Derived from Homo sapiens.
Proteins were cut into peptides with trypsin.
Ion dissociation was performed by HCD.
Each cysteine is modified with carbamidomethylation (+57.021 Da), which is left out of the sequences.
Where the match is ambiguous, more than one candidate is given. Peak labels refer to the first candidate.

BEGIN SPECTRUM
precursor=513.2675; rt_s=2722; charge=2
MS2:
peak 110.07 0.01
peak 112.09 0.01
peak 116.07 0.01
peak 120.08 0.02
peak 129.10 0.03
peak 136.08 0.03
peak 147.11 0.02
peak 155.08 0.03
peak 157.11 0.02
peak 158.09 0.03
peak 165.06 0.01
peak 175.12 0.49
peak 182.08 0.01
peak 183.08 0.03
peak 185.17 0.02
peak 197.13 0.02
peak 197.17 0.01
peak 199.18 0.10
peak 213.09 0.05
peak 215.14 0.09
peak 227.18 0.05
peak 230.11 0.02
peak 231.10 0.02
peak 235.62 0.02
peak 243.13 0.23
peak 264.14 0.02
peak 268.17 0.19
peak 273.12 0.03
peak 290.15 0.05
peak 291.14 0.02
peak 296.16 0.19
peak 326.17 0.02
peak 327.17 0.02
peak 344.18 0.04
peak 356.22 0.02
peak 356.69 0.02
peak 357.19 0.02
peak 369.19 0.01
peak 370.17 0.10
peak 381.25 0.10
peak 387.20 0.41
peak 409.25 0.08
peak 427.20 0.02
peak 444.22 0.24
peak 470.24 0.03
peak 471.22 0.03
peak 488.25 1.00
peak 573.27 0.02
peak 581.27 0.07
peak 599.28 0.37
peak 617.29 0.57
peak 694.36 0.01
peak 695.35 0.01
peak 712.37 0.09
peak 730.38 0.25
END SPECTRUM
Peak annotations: 175.12 (y1); 290.15 (y2); 387.20 (y3); 488.25 (y4); 617.29 (y5); 730.38 (y6); 183.08 (b2); 296.16 (b3); 409.25 (b4); 157.11 (y1-H2O); 158.09 (y1-NH3); 273.12 (y2-NH3); 369.19 (y3-H2O); 370.17 (y3-NH3); 470.24 (y4-H2O); 471.22 (y4-NH3); 235.62 (y4-H2O^2); 599.28 (y5-H2O); 712.37 (y6-H2O); 356.69 (y6-H2O^2); 155.08 (a2); 268.17 (a3); 381.25 (a4); 199.18 (int(IL-CO)); 213.09 (int(PD)); 215.14 (int(LE-CO)); 227.18 (int(IL)); 231.10 (int(ET)); 243.13 (int(LE)); 326.17 (int(LET-H2O)); 344.18 (int(LET)); 356.22 (int(ILE)); 112.09 (imm R-NH3)
Best hit: [Gln->pyro-Glu]-QAILETPDR
ID confidence: 0.99
Mods: cyclisation to pyroglutamate on the N-terminus | Formula: C44H72N12O16 | Monoisotopic mass: 1024.5189 Da | Bond coverage: 7 of 8 | Species: Homo sapiens | Measured neutral mass: 1024.520 Da | Order not fixed by the main ion series: Q1-A2